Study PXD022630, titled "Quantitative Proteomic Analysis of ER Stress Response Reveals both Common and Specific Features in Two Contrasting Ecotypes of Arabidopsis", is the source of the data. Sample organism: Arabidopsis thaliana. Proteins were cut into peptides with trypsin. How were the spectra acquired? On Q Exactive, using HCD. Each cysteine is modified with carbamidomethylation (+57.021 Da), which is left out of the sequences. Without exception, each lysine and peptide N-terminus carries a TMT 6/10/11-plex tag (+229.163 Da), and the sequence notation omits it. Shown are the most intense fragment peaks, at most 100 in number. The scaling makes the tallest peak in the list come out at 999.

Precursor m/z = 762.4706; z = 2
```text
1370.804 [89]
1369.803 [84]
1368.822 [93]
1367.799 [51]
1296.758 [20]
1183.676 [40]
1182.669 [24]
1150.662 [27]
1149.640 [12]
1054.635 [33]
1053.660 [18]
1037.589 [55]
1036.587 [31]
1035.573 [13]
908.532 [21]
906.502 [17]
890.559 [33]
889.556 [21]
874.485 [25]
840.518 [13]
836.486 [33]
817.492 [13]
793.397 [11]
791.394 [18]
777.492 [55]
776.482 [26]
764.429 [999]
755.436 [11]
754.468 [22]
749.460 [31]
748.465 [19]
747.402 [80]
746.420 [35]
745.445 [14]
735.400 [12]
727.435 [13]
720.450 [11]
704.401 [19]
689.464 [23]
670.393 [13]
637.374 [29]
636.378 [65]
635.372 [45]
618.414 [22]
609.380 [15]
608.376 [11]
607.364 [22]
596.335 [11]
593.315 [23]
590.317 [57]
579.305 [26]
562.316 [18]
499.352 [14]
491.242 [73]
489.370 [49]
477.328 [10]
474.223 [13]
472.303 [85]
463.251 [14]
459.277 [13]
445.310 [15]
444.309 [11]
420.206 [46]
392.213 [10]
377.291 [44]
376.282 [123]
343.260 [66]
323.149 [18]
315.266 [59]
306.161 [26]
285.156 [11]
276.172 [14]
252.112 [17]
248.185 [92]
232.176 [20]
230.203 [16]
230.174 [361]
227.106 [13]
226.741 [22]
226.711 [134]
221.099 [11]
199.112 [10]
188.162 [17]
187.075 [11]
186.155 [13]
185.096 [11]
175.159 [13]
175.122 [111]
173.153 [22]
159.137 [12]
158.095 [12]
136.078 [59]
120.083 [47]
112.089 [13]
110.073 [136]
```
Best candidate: IEYISAELK (99%)
Chemical formula: C65[13C]8H120N12[15N]2O20
Monoisotopic mass: 1522.9012 Da
Precursor mass error: +16.7 ppm
Explained intensity: 24%
Cleavages seen: 8 of 8
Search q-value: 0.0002
Stretches of unproven order: none
Fragment annotation: immonium Y at 136.078, whole tag at 230.174, a1 at 315.266, b1 at 343.260, y1 at 376.282, y1 13C at 377.291, a2 at 444.309, b2 at 472.303, y2 at 489.370, a3 at 607.364, a3 13C at 608.376, y3 at 618.414, b3 at 635.372, y4 at 689.464, b4 at 748.465, y5 at 776.482, b5-18 at 817.492, y6 at 889.556, b7 at 1035.573